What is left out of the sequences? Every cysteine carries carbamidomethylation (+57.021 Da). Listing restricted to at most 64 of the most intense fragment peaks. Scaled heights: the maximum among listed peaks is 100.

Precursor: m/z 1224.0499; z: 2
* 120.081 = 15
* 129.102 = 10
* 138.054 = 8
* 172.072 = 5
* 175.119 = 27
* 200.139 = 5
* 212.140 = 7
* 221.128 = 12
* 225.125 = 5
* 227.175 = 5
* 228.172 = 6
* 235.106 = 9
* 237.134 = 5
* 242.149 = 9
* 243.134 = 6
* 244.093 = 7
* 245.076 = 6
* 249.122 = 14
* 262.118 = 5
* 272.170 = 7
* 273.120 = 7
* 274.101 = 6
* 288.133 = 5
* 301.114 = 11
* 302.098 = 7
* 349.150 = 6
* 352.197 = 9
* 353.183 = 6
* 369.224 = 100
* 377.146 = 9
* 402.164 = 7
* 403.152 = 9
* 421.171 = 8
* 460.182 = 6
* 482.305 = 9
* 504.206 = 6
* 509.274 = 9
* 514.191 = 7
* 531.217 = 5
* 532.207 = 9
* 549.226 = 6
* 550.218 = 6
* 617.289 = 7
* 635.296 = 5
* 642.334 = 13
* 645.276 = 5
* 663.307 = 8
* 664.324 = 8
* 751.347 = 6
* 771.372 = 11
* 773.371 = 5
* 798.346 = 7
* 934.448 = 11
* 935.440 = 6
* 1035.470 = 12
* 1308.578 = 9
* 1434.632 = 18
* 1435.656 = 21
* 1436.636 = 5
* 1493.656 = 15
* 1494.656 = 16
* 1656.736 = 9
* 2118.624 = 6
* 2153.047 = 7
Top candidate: FTGDEIQYGQSWTYECLPPR
Match confidence: very strong
Alternative assignments: none found
PTMs: only the fixed ones
Molecular formula: C110H155N27O35S
Calculated mass: 2446.0900 Da
Explained intensity: 59%
Bonds covered: 14 of 19
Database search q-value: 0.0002
Protein: Beta-2-glycoprotein 1 (LOC106564884, A0A1S3L7A3)
Location: 161-180
Protein's organism: Salmo salar
Peak labels: 120.081 (imm. F) | 175.119 (y1) | 221.128 (a2) | 225.125 (int(EI-H2O)) | 242.149 (int(IQ)) | 243.134 (int(EI)) | 245.076 (int(DE)) | 249.122 (b2) | 272.170 (y2) | 273.120 (int(GQS)) | 274.101 (int(TGD)) | 288.133 (b3-H2O) | 302.098 (int(GDE)) | 349.150 (int(QYG)) | 352.197 (y3-NH3) | 369.224 (y3) | 421.171 (b4) | 482.305 (y4) | 532.207 (b5-H2O) | 550.218 (b5) | 635.296 (a6) | 642.334 (y5) | 645.276 (b6-H2O) | 663.307 (b6) | 771.372 (y6) | 934.448 (y7) | 1436.636 (y11) | 1493.656 (y12) | 1494.656 (y12 isotope) | 1656.736 (y13)

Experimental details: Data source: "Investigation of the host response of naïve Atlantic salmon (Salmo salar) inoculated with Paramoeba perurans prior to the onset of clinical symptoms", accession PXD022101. Species of origin: Salmo salar. Serum diluted in Tris/SDS buffer, reduced with DTT, FASP clean-up, iodoacetamide alkylation, trypsin digestion, C18 StageTip desalting; 60 min C18 nanoLC gradient, Q Exactive data-dependent top-12 HCD, label-free. Conditions of this sample: material: blood serum. Proteins were digested with trypsin. Which instrument and fragmentation? Q Exactive and HCD.